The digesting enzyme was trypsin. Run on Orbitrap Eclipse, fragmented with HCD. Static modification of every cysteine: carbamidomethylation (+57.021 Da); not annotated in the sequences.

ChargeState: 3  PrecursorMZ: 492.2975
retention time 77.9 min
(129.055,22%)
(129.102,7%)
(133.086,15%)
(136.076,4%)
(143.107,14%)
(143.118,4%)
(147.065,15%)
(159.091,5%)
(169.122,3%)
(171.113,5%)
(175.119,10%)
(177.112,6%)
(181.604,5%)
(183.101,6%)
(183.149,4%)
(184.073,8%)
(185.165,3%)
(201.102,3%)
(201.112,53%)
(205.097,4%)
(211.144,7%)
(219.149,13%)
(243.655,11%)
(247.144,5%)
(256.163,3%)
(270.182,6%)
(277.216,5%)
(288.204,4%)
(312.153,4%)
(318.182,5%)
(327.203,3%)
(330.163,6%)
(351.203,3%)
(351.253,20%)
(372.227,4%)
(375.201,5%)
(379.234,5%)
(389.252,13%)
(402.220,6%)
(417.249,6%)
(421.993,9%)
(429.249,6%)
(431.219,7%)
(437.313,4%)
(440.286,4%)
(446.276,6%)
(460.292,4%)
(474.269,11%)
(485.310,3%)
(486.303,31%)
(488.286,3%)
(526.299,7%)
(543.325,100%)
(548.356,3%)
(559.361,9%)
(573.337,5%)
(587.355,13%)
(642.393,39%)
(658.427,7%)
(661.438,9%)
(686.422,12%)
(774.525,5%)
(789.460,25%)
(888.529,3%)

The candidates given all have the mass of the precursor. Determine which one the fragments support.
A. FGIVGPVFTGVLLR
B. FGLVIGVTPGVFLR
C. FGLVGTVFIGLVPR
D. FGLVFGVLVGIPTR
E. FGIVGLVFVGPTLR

Option: E; peptide: FGIVGLVFVGPTLR. How many b and y ions match? 7 for A, 9 for B, 5 for C, 8 for D and 15 for E.

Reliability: 0.99
Peak annotations:
143.118,internal-GI-CO
171.113,internal-GI
175.119,y1+
205.097,b2+
219.149,internal-VF-CO
243.655,y4++
247.144,internal-VF
270.182,internal-GIV
288.204,y2+
318.182,b3+
327.203,internal-GIVG
372.227,y3-NH3+
389.252,y3+
417.249,b4+
446.276,a5+
474.269,b5+
486.303,y4+
526.299,y5-NH3+
543.325,y5+
559.361,a6+
587.355,b6+
642.393,y6+
658.427,a7+
686.422,b7+
789.460,y7+
888.529,y8+